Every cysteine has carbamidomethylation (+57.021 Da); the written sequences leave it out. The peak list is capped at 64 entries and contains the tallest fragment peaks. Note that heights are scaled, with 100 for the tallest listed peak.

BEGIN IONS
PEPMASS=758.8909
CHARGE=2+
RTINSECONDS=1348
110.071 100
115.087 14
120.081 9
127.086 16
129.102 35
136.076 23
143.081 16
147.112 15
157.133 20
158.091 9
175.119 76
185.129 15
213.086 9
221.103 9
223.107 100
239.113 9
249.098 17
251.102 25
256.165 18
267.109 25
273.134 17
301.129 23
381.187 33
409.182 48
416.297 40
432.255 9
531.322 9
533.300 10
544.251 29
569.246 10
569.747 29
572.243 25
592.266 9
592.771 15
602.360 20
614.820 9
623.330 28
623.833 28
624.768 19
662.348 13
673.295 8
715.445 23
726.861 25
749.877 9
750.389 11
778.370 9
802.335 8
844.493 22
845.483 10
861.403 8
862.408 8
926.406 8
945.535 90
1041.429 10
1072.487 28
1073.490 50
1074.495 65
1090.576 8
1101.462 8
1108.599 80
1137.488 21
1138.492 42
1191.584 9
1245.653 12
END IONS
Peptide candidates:
1) AAEHYTEIADIKR - confident
Modifications: none | Monoisotopic mass: 1515.7682 Da | Mass error: -0.6 ppm | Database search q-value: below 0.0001 | Protein: Clathrin heavy chain (CHC, B7G4Y3) | Species: Phaeodactylum tricornutum
Fragment annotation: 110.071 = imm H, 115.087 = a2+, 136.076 = imm Y, 143.081 = b2+, 157.133 = internal-IA-CO, 158.091 = y1-NH3+, 175.119 = y1+, 185.129 = internal-IA, 239.113 = internal-EH-CO, 249.098 = internal-EH-H2O, 267.109 = internal-EH, 273.134 = internal-HY-CO, 301.129 = internal-HY, 381.187 = a4+, 409.182 = b4+, 416.297 = y3+, 531.322 = y4+, 544.251 = a5+, 572.243 = b5+, 602.360 = y5+, 614.820 = y10-NH3++, 623.330 = y10++, 623.833 = y10++ M+1, 673.295 = b6+, 715.445 = y6+, 749.877 = parent-H2O++, 802.335 = b7+, 844.493 = y7+, 945.535 = y8+, 1090.576 = y9-H2O+, 1108.599 = y9+, 1245.653 = y10+

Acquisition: Sample source (organism): Phaeodactylum tricornutum. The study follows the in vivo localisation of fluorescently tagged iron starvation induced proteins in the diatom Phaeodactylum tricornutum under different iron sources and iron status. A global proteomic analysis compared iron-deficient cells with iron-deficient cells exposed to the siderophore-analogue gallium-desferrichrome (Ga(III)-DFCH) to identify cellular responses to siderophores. Cleaved with trypsin. Run on Q Exactive Plus.